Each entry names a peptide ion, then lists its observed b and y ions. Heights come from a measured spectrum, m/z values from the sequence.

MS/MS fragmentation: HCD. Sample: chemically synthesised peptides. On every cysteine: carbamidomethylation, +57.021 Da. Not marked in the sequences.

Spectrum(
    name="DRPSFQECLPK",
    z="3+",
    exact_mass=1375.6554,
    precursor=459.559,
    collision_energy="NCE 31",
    peakList=[
    (147.113, 500, "y1"),
    (244.166, 999, "y2"),
    (259.144, 39, "y4++"),
    (272.135, 274, "b2"),
    (302.148, 10, "b5++"),
    (357.250, 119, "y3"),
    (366.177, 107, "b6++"),
    (369.188, 126, "b3"),
    (387.694, 26, "y6++"),
    (430.698, 32, "b7++"),
    (456.220, 881, "b4"),
    (461.229, 79, "y7++"),
    (517.280, 295, "y4"),
    (553.271, 48, "y9++"),
    (567.256, 67, "b9++"),
    (603.289, 531, "b5"),
    (646.323, 452, "y5"),
    (731.347, 189, "b6"),
    (774.381, 99, "y6"),
    (860.390, 16, "b7"),
    (1020.420, 41, "b8")
]
)

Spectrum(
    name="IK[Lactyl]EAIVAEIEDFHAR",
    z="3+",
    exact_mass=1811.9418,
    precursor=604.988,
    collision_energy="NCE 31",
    peakList=[
    (175.119, 999, "y1"),
    (246.156, 115, "y2"),
    (257.647, 32, "b4++"),
    (265.645, 46, "y4++"),
    (314.207, 428, "b2"),
    (363.723, 48, "b6++"),
    (383.215, 144, "y3"),
    (443.250, 628, "b3"),
    (444.222, 479, "y7++"),
    (514.287, 253, "b4"),
    (520.305, 12, "b9++"),
    (530.283, 400, "y4"),
    (593.796, 186, "y10++"),
    (627.371, 212, "b5"),
    (645.310, 373, "y5"),
    (650.338, 46, "y11++"),
    (685.857, 69, "y12++"),
    (715.874, 83, "b12++"),
    (726.440, 171, "b6"),
    (774.353, 759, "y6"),
    (797.477, 176, "b7"),
    (850.436, 32, "y14++"),
    (887.437, 422, "y7"),
    (926.519, 124, "b8"),
    (1016.480, 357, "y8"),
    (1087.517, 624, "y9"),
    (1186.585, 195, "y10"),
    (1299.669, 25, "y11")
]
)

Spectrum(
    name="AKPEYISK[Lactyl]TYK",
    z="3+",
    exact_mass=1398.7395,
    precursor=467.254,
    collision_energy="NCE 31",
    peakList=[
    (147.113, 342, "y1"),
    (200.139, 129, "b2"),
    (206.116, 10, "y3++"),
    (213.621, 9, "b4++"),
    (295.153, 30, "b5++"),
    (306.174, 112, "y4++"),
    (310.176, 220, "y2"),
    (349.690, 72, "y5++"),
    (406.232, 16, "y6++"),
    (411.224, 234, "y3"),
    (426.235, 116, "b4"),
    (589.298, 336, "b5"),
    (600.811, 53, "y9++"),
    (611.340, 194, "y4"),
    (698.372, 999, "y5"),
    (702.382, 25, "b6"),
    (789.414, 14, "b7"),
    (811.456, 157, "y6"),
    (974.519, 46, "y7"),
    (989.530, 11, "b8"),
    (1103.562, 5, "y8"),
    (1200.615, 5, "y9")
]
)